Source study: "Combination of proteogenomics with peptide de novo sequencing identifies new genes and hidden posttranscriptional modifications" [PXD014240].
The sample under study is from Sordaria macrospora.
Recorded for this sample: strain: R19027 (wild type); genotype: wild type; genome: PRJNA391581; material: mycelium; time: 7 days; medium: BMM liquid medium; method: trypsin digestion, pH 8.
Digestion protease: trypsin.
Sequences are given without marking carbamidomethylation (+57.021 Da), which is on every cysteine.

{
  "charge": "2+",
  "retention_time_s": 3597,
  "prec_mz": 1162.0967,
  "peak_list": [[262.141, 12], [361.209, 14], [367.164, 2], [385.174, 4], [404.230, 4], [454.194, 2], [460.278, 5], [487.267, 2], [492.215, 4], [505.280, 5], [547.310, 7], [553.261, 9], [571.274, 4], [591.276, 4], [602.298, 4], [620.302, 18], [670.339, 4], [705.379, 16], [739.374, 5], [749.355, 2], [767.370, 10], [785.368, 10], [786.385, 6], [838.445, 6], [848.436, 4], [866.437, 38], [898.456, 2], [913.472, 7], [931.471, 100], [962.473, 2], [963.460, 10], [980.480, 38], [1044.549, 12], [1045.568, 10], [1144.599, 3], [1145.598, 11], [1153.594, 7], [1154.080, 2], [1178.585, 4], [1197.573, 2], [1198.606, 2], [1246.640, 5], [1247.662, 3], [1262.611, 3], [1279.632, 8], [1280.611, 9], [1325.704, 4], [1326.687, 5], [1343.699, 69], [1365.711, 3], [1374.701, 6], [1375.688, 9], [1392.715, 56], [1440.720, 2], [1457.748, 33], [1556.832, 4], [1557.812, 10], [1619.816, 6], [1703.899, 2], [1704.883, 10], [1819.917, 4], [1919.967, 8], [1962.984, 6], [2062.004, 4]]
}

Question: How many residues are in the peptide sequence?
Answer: The peptide has 22 residues.

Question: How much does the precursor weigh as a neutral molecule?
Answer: It is 2322.179 Da, since (m/z − 1.00728) × 2 gives that value.

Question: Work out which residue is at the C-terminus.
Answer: It is lysine (K).

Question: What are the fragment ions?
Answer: y2 (262.141); y3 (361.209); y4 (460.278); y5 (547.310); y7 (705.379); y9 (931.471); y10 (1044.549); y11 (1145.598); y12 (1246.640); y13 (1343.699); y14 (1457.748); y15 (1556.832); y16 (1703.899); y18 (1919.967); b4 (404.230); b5 (505.280); b6 (620.302); b7 (767.370); b8 (866.437); b9 (980.480); b11 (1178.585); b12 (1279.632); b13 (1392.715); b19 (1962.984); y9-H2O (913.472); y13-H2O (1325.704); y13-NH3 (1326.687); y14-NH3 (1440.720); b5-H2O (487.267); b6-H2O (602.298); b7-H2O (749.355); b8-H2O (848.436); b9-H2O (962.473); b9-NH3 (963.460); b12-NH3 (1262.611); b13-H2O (1374.701); b13-NH3 (1375.688); a7 (739.374); a8 (838.445); precursor-NH3(2+) (1153.594); PEGT internal (385.174); PEGTSV internal (571.274)

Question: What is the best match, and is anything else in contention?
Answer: KFGATDFVNPTTLPEGTSVVDK
Reliability: very high, 99%

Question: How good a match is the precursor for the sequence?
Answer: Using the theoretical m/z of 1162.0944, one obtains an error of +1.9 ppm.

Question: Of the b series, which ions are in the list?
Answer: b4, b5, b6, b7, b8, b9, b11, b12, b13 and b19.